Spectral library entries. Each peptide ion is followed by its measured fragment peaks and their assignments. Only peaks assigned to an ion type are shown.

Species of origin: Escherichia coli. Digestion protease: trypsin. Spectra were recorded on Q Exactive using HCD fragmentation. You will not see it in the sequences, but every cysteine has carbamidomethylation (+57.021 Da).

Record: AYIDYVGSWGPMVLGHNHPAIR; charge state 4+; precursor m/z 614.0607
169.0966	7	PA internal
175.1188	35	y1+
185.1645	15	VL-CO internal
201.1050	15	PM-CO internal
201.1231	7	ID-CO internal
207.1126	100	a2+
213.1596	13	VL internal
229.0997	20	PM internal
229.1184	13	ID internal
235.1073	46	b2+
235.1437	21	YV-CO internal
251.1023	53	DY-CO internal
263.1385	7	YV internal
279.0972	22	DY internal
286.1194	9	GPM internal
288.2025	13	y2+
328.1686	14	PMV internal
378.1648	7	DYV internal
385.1897	9	GPMV internal
392.1812	18	YID internal
422.7307	10	y7++
439.2702	6	y4-NH3+
451.2408	21	y8++
456.2923	65	y4+
463.2140	8	b4+
507.7827	23	y9++
557.3168	18	y10++
593.3510	27	y5+
622.8364	15	y11++
671.3642	36	y12++
699.8745	35	y13++
707.3943	27	y6+
792.9115	13	y14++
844.4523	20	y7+
864.9373	17	y16++
901.4734	62	y8+
1014.5567	47	y9+
1113.6292	14	y10+
1341.7178	7	y12+
1398.7371	8	y13+
How sure: 99%

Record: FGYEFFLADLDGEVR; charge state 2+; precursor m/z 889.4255
136.0756	100	imm. Y
158.0923	4	y1-NH3+
175.1188	21	y1+
177.1022	4	a2+
187.0713	3	AD internal
193.0970	16	GY-CO internal
201.1228	3	DL-CO internal
205.0970	11	b2+
221.0918	13	GY internal
229.1174	2	DL internal
233.1644	4	FL-CO internal
249.1230	5	EF-CO internal
257.1606	6	y2-NH3+
259.1088	3	EF-H2O internal
261.1593	4	FL internal
265.1179	6	YE-CO internal
267.1489	9	FF-CO internal
274.1870	33	y2+
277.1176	10	EF internal
293.1127	17	YE internal
295.1438	14	FF internal
300.1552	3	LAD internal
302.0974	3	DGE internal
340.1635	2	a3+
350.1339	10	GYE internal
368.1597	15	b3+
406.1754	9	EFF-H2O internal
415.1813	3	ADLD internal
424.1863	3	EFF internal
440.1804	7	YEF internal
443.2234	3	y4-NH3+
460.2510	62	y4+
469.2076	5	a4+
479.1930	2	b4-H2O+
497.2021	9	b4+
558.2524	2	y5-NH3+
575.2774	8	y5+
616.2756	4	a5+
644.2690	3	b5+
688.3618	35	y6+
803.3881	19	y7+
874.4253	37	y8+
987.5094	33	y9+
1134.5785	31	y10+
1281.6465	19	y11+
1410.6932	6	y12+
How sure: 99%